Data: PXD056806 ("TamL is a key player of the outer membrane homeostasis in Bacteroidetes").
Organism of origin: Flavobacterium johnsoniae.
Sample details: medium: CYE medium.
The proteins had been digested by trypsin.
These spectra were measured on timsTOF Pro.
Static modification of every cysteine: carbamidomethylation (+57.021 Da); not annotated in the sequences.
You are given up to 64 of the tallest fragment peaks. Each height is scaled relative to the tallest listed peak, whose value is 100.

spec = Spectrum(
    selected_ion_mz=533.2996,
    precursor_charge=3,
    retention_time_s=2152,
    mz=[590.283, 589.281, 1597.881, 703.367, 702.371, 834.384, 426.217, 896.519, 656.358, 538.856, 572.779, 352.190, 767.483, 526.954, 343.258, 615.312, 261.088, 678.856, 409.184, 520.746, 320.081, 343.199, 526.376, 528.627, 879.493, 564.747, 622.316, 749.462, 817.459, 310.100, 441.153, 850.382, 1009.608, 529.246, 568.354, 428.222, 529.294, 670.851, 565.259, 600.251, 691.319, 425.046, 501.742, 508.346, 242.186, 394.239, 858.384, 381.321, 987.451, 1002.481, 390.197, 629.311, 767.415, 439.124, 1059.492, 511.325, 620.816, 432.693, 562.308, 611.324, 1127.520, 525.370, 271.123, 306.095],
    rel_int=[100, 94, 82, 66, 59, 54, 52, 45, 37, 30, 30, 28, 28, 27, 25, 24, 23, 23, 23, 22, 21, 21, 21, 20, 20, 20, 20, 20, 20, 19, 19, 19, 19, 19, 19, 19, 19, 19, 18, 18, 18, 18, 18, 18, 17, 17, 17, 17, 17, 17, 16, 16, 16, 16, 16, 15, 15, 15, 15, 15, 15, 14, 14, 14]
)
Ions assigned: 426.22 is y3, 589.28 is y4, 702.37 is y5, 1002.48 is y8, 501.74 is y8^2+, 572.78 is y10^2+, 629.31 is y11^2+, 678.86 is y12^2+, 242.19 is b2, 525.37 is b5, 767.48 is b8, 896.52 is b9, 1009.61 is b10, 1127.52 is y10-NH3, 620.82 is y11-NH3^2+, 508.35 is b5-NH3, 749.46 is b8-H2O, 879.49 is b9-NH3, 1597.88 is prec
Candidates, best first:
  KLVLAANGEIYNHR, firm
Modified residues: none; Precursor error: +2.1 ppm; Intensity explained: 37%; Bonds covered: 9 of 13; Order not shown by the fragments: K1-L2, N7-G8, N12-R14